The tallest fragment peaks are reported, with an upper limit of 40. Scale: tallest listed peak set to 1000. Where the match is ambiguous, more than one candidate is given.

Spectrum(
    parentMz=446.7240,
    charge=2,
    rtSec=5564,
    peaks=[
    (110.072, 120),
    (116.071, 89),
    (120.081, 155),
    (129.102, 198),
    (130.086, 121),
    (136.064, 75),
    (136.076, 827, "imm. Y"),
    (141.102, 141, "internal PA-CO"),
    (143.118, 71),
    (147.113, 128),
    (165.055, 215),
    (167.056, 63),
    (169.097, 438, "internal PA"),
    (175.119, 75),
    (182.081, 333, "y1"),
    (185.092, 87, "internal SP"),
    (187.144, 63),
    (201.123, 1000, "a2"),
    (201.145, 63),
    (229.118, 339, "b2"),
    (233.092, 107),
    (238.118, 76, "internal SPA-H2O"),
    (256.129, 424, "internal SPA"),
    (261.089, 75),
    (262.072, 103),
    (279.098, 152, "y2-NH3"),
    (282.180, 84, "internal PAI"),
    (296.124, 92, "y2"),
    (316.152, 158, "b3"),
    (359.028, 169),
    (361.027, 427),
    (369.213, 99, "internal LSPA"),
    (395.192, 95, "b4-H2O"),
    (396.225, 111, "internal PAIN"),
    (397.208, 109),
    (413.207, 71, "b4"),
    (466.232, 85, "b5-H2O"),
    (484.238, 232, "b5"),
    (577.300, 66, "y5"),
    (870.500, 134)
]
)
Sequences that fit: {"DLSPAINY": 0.99}
Molecular formula: C40H61N9O14; Calculated mass: 891.4338 Da; Mass error: -0.4 ppm; Explained intensity: 66%; Bond coverage: 6 of 7; From protein: Cytochrome b-c1 complex subunit 2, mitochondrial (QCR2, P07257); Protein positions: 313-320; Measured neutral mass: 891.433 Da; Cleavage: one end was not made by the enzyme; Order not fixed by the main ion series: D1-L2

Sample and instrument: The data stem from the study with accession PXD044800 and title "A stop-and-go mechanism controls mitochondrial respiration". Sample source (organism): Saccharomyces cerevisiae. Experimental condition: material: mitochondria. Digestion of the proteins employed trypsin. Instrument of acquisition: Orbitrap Exploris 480.